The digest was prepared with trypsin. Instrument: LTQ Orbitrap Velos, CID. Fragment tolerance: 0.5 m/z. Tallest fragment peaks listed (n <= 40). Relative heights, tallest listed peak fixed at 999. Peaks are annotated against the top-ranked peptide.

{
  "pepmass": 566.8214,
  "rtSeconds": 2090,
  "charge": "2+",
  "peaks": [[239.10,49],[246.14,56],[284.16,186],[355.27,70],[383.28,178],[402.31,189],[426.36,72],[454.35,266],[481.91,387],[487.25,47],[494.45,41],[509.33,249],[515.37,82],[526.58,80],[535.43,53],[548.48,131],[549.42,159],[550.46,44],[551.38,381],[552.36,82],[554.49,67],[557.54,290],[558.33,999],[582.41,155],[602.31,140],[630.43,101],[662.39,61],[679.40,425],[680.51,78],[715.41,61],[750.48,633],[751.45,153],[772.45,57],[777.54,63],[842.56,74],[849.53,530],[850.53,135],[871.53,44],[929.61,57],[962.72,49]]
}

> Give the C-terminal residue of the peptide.
Lysine (K)

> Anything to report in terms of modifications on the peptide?
No.

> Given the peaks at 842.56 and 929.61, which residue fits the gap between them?
The match is serine (S): gap 87.05, residue mass 87.03.

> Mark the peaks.
551.38 = y5+, 679.40 = y6+, 750.48 = y7+, 849.53 = y8+, 962.72 = y9+, 481.91 = y9++, 284.16 = b3+, 383.28 = b4+, 582.41 = b6+, 842.56 = b8+, 929.61 = b9+, 355.27 = a4+, 426.36 = a5+, 554.49 = a6+, 454.35 = b5+ or y4+, 552.36 = y5+ isotope, 680.51 = y6+ isotope, 751.45 = y7+ isotope, 850.53 = y8+ isotope

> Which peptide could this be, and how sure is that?
GLIVAQPYSGK (0.99)